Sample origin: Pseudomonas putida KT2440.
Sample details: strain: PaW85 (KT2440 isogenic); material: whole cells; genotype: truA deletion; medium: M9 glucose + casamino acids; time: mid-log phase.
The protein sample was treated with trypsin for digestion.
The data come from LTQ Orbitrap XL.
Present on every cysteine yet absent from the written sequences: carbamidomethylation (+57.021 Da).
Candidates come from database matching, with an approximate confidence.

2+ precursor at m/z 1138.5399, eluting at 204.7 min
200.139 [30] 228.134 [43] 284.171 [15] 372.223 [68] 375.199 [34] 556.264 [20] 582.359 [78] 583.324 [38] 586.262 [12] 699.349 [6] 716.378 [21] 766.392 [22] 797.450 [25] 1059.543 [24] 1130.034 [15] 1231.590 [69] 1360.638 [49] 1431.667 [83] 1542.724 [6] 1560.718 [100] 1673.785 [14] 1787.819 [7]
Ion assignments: 1560.72 [y14] | 1431.67 [y13] | 1231.59 [y11] | 1360.64 [y12] | 228.13 [b2] | 583.32 [y5] | 375.20 [b3] | 200.14 [a2] | 797.45 [y7] | 1059.54 [y9] | 716.38 [b6] | 1130.03 [prec-NH3²⁺] | 284.17 [y2] | 1673.79 [y15] | 586.26 [b5-NH3] | 1787.82 [y16] | 1542.72 [y14-H2O] | 699.35 [b6-NH3]
Putative peptide: NLFNNLEAEGDFDTLGLEHK (firm, 99%)
Modifications: none; Elemental formula: C100H150N26O35; Calculated monoisotopic mass: 2275.0757 Da; Error: -4.6 ppm; Bond coverage: 12 of 19; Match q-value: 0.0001; Taxon: Pseudomonas putida